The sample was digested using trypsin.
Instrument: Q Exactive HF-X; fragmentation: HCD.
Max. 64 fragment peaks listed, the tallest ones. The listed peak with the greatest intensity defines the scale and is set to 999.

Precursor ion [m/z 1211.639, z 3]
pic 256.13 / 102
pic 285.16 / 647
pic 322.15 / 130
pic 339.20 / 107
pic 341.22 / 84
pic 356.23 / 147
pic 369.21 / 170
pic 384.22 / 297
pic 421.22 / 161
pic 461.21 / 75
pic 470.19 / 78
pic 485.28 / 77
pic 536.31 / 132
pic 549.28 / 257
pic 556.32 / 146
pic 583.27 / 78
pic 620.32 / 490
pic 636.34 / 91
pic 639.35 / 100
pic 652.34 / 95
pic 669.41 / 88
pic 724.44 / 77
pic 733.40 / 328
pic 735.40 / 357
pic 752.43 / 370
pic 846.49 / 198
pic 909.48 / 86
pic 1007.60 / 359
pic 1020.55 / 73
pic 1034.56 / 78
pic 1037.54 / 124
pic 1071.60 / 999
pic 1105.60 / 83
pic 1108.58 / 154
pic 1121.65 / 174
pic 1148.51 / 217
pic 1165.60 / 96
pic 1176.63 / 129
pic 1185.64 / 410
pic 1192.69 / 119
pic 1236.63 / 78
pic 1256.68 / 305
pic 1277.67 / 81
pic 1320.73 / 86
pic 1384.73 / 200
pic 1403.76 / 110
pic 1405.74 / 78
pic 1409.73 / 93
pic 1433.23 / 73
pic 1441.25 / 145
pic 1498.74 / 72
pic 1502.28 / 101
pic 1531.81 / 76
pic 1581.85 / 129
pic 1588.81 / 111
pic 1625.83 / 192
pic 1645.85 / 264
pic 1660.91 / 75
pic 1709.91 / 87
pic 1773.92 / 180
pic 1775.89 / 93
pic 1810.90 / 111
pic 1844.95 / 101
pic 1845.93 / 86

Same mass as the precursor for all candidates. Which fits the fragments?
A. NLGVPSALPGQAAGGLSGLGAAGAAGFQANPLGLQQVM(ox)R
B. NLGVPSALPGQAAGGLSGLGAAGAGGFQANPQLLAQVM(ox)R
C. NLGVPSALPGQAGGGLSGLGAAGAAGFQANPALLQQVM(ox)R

Option: B; peptide: NLGVPSALPGQAAGGLSGLGAAGAGGFQANPQLLAQVM(ox)R.

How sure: 99%
Identified fragments: y9 1071.60 | b3 285.16 | y5 620.32 | y10 1185.64 | b8 752.43 | y9-CH4SO 1007.60 | b8-NH3 735.40 | y6 733.40 | y11 1256.68 | b4 384.22 | y15 1645.85 | y4 549.28 | y12 1384.73 | y7 846.49 | y17 1773.92 | y10-CH4SO 1121.65 | int. PSAL 369.21 | y3 421.22 | a4 356.23 | y5-CH4SO 556.32 | y31 2+ 1441.25 | y9 2+ 536.31 | y2 322.15 | b13 1176.63 | y15-CH4SO 1581.85 | y14 1588.81 | b16 1403.76 | int. PQL 339.20 | int. PSA 256.13 | y18 1844.95 | b7 639.35 | y6-CH4SO 669.41 | y17-CH4SO 1709.91 | b12 1105.60 | b11 1034.56 | y4-CH4SO 485.28 | a8 724.44 | y13 1531.81 | b19 1660.91 | int. FQAN 461.21